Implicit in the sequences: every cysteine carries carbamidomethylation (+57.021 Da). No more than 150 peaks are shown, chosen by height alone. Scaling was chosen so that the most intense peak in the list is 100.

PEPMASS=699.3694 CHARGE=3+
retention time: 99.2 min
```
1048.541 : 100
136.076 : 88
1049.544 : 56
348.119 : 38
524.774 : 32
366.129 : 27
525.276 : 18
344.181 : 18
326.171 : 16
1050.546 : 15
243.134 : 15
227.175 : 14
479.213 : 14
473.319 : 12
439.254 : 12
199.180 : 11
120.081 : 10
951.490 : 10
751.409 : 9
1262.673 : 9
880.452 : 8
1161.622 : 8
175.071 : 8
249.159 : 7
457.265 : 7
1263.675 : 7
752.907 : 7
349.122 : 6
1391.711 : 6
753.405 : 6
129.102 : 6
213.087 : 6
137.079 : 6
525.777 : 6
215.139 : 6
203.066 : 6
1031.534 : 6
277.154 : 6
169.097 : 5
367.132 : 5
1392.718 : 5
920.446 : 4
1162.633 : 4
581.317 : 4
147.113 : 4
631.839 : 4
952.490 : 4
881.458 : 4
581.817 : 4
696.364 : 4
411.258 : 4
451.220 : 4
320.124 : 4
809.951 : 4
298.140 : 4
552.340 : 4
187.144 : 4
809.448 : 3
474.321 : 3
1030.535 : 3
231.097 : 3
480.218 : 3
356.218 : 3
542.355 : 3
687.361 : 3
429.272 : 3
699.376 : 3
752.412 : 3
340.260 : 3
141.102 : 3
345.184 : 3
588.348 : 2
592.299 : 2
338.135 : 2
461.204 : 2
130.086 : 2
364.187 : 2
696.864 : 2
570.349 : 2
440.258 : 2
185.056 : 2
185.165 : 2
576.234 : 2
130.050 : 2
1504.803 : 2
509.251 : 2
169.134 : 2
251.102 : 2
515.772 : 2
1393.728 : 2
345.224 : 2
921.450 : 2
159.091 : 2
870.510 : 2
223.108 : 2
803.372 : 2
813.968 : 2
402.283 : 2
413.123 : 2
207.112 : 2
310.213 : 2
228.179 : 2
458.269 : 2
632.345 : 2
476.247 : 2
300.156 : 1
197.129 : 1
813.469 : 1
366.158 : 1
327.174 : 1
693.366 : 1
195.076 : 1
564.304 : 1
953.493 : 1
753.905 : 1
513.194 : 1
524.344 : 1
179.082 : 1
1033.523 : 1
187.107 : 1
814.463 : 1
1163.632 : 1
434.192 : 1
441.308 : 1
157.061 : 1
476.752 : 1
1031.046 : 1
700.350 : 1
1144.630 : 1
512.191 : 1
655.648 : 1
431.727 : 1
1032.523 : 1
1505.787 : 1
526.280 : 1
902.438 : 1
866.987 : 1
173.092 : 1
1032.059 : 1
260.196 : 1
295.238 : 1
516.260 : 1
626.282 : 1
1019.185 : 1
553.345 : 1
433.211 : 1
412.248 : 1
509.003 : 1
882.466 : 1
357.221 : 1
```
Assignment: DSYLILETLPAEYDARVK - 0.99
Chemical formula: C95H150N22O31
Backbone bonds with an ion: 15 of 17
From protein: 26S proteasome regulatory subunit 6A-B (LOC113504711, A0A7E5WRJ3)
Protein positions: 145-162
Order not fixed by the main ion series: D1-S2, R16-V17
Peak labels: 147.113 -> y1 | 402.283 -> y3 | 473.319 -> y4 | 588.348 -> y5 | 751.409 -> y6 | 880.452 -> y7 | 951.490 -> y8 | 476.247 -> y8^2 | 524.774 -> y9^2 | 1161.622 -> y10 | 581.317 -> y10^2 | 1262.673 -> y11 | 631.839 -> y11^2 | 1391.711 -> y12 | 696.364 -> y12^2 | 1504.803 -> y13 | 752.907 -> y13^2 | 809.448 -> y14^2 | 203.066 -> b2 | 366.129 -> b3 | 479.213 -> b4 | 592.299 -> b5 | 129.102 -> y1-H2O | 130.086 -> y1-NH3 | 431.727 -> y7-H2O^2 | 515.772 -> y9-H2O^2 | 516.260 -> y9-NH3^2 | 185.056 -> b2-H2O | 348.119 -> b3-H2O | 461.204 -> b4-H2O | 1030.535 -> b9-H2O | 175.071 -> a2 | 338.135 -> a3 | 451.220 -> a4 | 564.304 -> a5 | 693.366 -> prec-H2O^3 | 141.102 -> int. PA-CO | 169.097 -> int. PA | 187.144 -> int. TL-CO | 197.129 -> int. TL-H2O | 199.180 -> int. LI-CO | 213.087 -> int. ET-H2O | 215.139 -> int. TL | 223.108 -> int. SY-CO | 227.175 -> int. LI | 231.097 -> int. ET | 243.134 -> int. LE | 249.159 -> int. YL-CO | 251.102 -> int. SY | 277.154 -> int. YL | 298.140 -> int. PAE | 326.171 -> int. LET-H2O | 340.260 -> int. LIL | 344.181 -> int. LET | 356.218 -> int. ILE | 364.187 -> int. SYL | 457.265 -> int. ILET | 136.076 -> imm Y | 137.079 -> imm Y 13C | 228.179 -> int. LI 13C | 327.174 -> int. LET-H2O 13C | 345.184 -> int. LET 13C | 349.122 -> b3-H2O 13C | 357.221 -> int. ILE 13C | 367.132 -> b3 13C | 458.269 -> int. ILET 13C | 474.321 -> y4 13C | 476.752 -> y8^2 13C | 480.218 -> b4 13C | 525.276 -> y9^2 13C | 525.777 -> y9^2 13C2 | 526.280 -> y9^2 13C3 | 581.817 -> y10^2 13C | 632.345 -> y11^2 13C | 696.864 -> y12^2 13C | 752.412 -> y6 13C | 753.405 -> y13^2 13C | 753.905 -> y13^2 13C2 | 809.951 -> y14^2 13C | 881.458 -> y7 13C | 882.466 -> y7 13C2 | 952.490 -> y8 13C | 953.493 -> y8 13C2 | 1162.633 -> y10 13C | 1163.632 -> y10 13C2 | 1263.675 -> y11 13C | 1392.718 -> y12 13C | 1393.728 -> y12 13C2

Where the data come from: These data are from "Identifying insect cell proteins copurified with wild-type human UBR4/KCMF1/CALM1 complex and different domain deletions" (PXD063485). Organism(s): Trichoplusia ni. Recorded for this sample: strain: High Five cells; material: purified recombinant human UBR4/KCMF1/CALM1 complex with copurified insect proteins; extract: HisTrap affinity and size-exclusion purification. Digest: trypsin. MS instrument: Orbitrap Exploris 480 | fragmentation: HCD.